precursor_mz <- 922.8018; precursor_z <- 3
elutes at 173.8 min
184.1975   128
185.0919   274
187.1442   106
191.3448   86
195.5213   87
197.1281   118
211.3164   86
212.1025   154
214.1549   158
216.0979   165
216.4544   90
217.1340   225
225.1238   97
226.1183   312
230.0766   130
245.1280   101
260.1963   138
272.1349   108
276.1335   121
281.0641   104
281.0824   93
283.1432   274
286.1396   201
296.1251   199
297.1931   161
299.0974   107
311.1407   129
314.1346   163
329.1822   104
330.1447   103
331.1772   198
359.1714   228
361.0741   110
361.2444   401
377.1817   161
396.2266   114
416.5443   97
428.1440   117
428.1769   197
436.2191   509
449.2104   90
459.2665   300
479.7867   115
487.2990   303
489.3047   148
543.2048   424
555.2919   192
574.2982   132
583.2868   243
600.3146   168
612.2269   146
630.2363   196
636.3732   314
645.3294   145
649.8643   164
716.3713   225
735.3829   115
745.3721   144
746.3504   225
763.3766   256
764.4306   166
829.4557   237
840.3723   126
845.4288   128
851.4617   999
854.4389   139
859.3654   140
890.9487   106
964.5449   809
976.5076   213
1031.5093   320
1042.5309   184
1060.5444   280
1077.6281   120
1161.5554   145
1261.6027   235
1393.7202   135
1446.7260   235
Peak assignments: y(2) = 260.1963, y(3) = 361.2444, y(4) = 489.3047, y(5) = 636.3732, y(6) = 764.4306, y(7) = 851.4617, y(8) = 964.5449, y(9) = 1077.6281, y(12) = 1393.7202, b(4) = 396.2266, b(6) = 600.3146, b(7) = 763.3766, b(10) = 1060.5444, y(15)-NH3 2+ = 845.4288, b(2)-NH3 = 225.1238, b(5)-NH3 = 436.2191, b(6)-NH3 = 583.2868, b(7)-H2O = 745.3721, b(7)-NH3 = 746.3504, b(10)-H2O = 1042.5309, a(2) = 214.1549, a(7) = 735.3829, internal-GPG = 212.1025, internal-PSE-H2O = 296.1251, internal-PSE = 314.1346, internal-LSQ = 329.1822, internal-GPGF = 359.1714, internal-FQT = 377.1817, internal-PSEN = 428.1769, internal-PSEND = 543.2048, internal-PSENDS = 630.2363
Sequence: QIGPGFYPSLPSENDSILSQFQTLK, high
Mass error: -2.8 ppm
Explained intensity: 50%
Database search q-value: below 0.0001
Protein match: CRISPR-associated protein, CT1972 family (CT1972, Q8KB26)
Protein positions: 123-147
Organism: Chlorobaculum tepidum
Precursor neutral mass: 2765.384 Da
Residues the ladder does not order: Q1-P4, G5-F6, P8-L10, P11-E13, N14-S16, L24-K25

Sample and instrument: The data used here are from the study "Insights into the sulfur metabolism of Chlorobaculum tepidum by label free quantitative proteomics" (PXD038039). Organism: Chlorobaculum tepidum TLS. Recorded for this sample: material: whole cell lysate; time: 40 hours post incubation. Digestion: trypsin. Fragmented by HCD.